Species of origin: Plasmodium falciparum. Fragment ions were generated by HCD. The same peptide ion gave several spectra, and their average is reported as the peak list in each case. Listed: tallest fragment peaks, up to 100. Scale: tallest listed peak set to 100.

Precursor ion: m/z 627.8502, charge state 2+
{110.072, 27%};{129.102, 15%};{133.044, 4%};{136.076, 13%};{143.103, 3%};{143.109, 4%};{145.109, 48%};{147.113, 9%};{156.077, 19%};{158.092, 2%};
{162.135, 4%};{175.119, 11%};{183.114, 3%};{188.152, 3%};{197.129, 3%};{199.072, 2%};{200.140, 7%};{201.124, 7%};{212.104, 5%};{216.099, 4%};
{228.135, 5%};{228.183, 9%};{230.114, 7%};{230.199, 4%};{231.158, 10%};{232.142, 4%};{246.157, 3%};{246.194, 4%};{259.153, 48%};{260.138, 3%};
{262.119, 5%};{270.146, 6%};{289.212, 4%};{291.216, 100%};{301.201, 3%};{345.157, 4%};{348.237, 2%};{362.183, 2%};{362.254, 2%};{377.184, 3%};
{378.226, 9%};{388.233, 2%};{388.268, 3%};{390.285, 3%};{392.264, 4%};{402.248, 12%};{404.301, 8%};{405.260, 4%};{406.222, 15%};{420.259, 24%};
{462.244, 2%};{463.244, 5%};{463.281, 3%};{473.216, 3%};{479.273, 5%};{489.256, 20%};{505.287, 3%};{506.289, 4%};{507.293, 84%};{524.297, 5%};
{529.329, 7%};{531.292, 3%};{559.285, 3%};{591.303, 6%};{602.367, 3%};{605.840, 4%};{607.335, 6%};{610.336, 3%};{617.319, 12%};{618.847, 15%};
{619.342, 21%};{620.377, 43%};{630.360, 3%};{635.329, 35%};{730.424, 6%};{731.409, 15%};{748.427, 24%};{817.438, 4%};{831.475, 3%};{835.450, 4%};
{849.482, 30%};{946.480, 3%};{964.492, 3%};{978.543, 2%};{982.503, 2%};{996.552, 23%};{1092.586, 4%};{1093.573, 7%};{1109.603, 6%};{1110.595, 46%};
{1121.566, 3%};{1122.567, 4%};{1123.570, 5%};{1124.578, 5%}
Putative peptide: (itraq4)-NFTQISEK(itraq4)
ID confidence: 99%
Modified residues: an iTRAQ 4-plex tag on the N-terminus and an iTRAQ 4-plex tag on K8 | Formula: C50[13C]6H91N13[15N]2O17 | Matched intensity: 61%
Peak annotations: [(291.216, "y1"), (507.293, "y3"), (259.153, "b1"), (145.109, "intact tag"), (620.377, "y4"), (635.329, "b4"), (849.482, "y6"), (420.259, "y2"), (996.552, "y7"), (619.342, "p-NH3^2"), (489.256, "b3-H2O"), (618.847, "p-H2O^2"), (406.222, "b2"), (402.248, "y2-H2O"), (617.319, "b4-H2O"), (231.158, "a1"), (378.226, "a2"), (230.114, "TQ internal"), (201.124, "IS internal"), (607.335, "a4"), (212.104, "TQ-H2O internal"), (479.273, "a3"), (817.438, "b6-H2O"), (835.450, "b6"), (964.492, "b7"), (377.184, "FTQ internal"), (183.114, "IS-H2O internal"), (831.475, "y6-H2O"), (602.367, "y4-H2O"), (946.480, "b7-H2O"), (978.543, "y7-H2O")]